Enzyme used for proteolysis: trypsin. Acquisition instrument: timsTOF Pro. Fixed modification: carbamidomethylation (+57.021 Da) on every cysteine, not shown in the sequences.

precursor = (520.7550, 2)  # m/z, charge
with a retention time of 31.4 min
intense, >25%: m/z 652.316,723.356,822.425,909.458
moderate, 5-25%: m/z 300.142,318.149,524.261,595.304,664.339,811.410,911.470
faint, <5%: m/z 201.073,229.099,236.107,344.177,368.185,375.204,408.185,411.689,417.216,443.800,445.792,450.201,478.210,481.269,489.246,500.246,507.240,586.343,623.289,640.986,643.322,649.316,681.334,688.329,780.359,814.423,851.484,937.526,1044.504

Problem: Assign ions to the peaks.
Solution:
- y3+, 524.261
- y4+, 595.304
- y5+, 652.316
- y6+, 723.356
- y7+, 822.425
- y8+, 909.458
- b3+, 318.149
- y3-NH3+, 507.240
- GAYW internal, 478.210

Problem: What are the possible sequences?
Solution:
- MSVAGAYWR 99%

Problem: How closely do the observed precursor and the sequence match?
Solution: Calculated m/z: 520.7527; error: +4.3 ppm.

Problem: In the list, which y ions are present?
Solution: y3, y4, y5, y6, y7 and y8.

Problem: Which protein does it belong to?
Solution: Threonine--tRNA ligase (thrS, A5FP01), residues 196 to 204.

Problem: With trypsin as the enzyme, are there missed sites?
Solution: No missed cleavages.